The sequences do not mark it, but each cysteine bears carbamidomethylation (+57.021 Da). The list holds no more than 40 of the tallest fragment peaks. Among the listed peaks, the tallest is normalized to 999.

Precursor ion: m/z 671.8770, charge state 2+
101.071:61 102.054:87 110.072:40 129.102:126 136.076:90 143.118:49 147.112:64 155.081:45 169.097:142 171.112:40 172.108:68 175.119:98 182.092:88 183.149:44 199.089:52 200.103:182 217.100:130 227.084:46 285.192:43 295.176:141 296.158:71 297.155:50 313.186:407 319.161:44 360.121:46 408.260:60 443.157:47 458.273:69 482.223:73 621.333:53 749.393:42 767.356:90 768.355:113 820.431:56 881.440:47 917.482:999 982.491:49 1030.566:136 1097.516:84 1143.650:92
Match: QALLPAQYPVSR, probability 99%
Mods: none
Chemical formula: C61H99N17O17
Error: -0.8 ppm
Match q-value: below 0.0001
Observed mass: 1341.739 Da
Order taken from the database: Q1-A2, P9-S11
Ion assignments:
101.071 61 a1
102.054 87 unknown
110.072 40 unknown
129.102 126 unknown
136.076 90 immonium Y
143.118 49 unknown
147.112 64 unknown
155.081 45 unknown
169.097 142 internal PA
171.112 40 unknown
172.108 68 a2
175.119 98 y1
182.092 88 b2-H2O
183.149 44 unknown
199.089 52 unknown
200.103 182 b2
217.100 130 unknown
227.084 46 unknown
285.192 43 a3
295.176 141 b3-H2O
296.158 71 b3-NH3
297.155 50 internal PAQ
313.186 407 b3
319.161 44 unknown
360.121 46 unknown
408.260 60 b4-H2O
443.157 47 unknown
458.273 69 y4
482.223 73 unknown
621.333 53 y5
749.393 42 y6
767.356 90 unknown
768.355 113 unknown
820.431 56 y7
881.440 47 unknown
917.482 999 y8
982.491 49 unknown
1030.566 136 y9
1097.516 84 unknown
1143.650 92 y10

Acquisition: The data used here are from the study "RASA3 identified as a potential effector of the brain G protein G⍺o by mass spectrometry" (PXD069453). The specimen is from Mus musculus. Sample details: material: whole brain lysate immunoprecipitate; treatment: anti-Gαo IP, GTPγS; dose: 100 µM nucleotide; extract: gel plug in-gel tryptic digest. Cleaved with trypsin. The mass spectrometer was Q Exactive Plus.